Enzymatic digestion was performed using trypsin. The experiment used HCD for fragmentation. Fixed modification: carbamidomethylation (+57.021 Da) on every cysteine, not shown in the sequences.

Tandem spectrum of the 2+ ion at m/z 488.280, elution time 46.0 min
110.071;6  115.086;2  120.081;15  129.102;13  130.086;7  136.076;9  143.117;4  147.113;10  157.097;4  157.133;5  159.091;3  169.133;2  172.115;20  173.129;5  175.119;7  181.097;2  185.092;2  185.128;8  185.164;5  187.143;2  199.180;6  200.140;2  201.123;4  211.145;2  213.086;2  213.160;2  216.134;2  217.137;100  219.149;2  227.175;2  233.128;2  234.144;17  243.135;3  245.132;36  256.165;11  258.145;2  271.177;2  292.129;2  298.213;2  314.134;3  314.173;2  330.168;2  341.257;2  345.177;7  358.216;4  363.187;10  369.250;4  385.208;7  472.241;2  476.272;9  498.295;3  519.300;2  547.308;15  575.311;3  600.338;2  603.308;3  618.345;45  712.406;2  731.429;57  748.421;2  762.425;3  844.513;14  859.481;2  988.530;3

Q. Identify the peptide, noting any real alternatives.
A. MLIAALESK, 99%

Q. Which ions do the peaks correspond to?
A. 217.137 is a2 | 731.429 is y7 | 618.345 is y6 | 245.132 is b2 | 234.144 is y2 | 547.308 is y5 | 844.513 is y8 | 129.102 is y1-H2O | 256.165 is int(IAA) | 147.113 is y1 | 363.187 is y3 | 476.272 is y4 | 185.128 is int(IA) | 385.208 is int(AALE) | 130.086 is y1-NH3 | 345.177 is y3-H2O | 199.180 is int(LI-CO) | 157.133 is int(IA-CO) | 358.216 is b3 | 369.250 is int(LIAA) | 243.135 is int(LE) | 216.134 is y2-H2O | 227.175 is int(LI) | 600.338 is y6-H2O | 314.173 is int(ALE) | 298.213 is int(LIA) | 330.168 is int(LES)

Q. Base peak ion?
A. The annotation at m/z 217.137 is a2, which stands for the first 2 residues (ML), charge 1+, minus CO.